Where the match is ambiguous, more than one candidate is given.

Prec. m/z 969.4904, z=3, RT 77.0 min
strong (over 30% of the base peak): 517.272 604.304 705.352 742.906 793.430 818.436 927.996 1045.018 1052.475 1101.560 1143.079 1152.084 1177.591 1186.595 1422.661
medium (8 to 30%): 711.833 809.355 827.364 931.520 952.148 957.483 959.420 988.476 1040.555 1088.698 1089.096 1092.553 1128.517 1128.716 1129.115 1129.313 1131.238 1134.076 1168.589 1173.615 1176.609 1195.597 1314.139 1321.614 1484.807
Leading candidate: GGGGPSAAGGGTPQPTATPTLNQLLTSPSSAR (strong)
Intensity explained: 55%
Cleavages seen: 11 of 31
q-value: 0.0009
Protein match: AT-rich interactive domain-containing protein 1A (Arid1a, A2BH40)
Location: 276-307
Observed mass: 2905.449 Da
Peptide ends: one end was not made by the enzyme
Fragment matches:
517.272 → y5+
604.304 → y6+
705.352 → y7+
818.436 → y8+
931.520 → y9+
1173.615 → y11+
1484.807 → y14+
742.906 → y14++
793.430 → y15++
927.996 → y18++
1040.555 → y20++
1176.609 → y24++
827.364 → b12+
1052.475 → b14+
1321.614 → b17+
1422.661 → b18+
809.355 → b12-H2O+

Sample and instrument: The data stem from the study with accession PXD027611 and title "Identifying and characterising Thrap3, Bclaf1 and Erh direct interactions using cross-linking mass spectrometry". The sample material stems from Mus musculus. Experimental condition: strain: mouse embryonic stem cells; material: nuclear extract; treatment: DSSO cross-linking; extract: anti-ARID1A immunoprecipitation, high-pH reversed-phase fractionated. The protease here was trypsin. Fragmentation by CID; spectra measured on Orbitrap Fusion Lumos.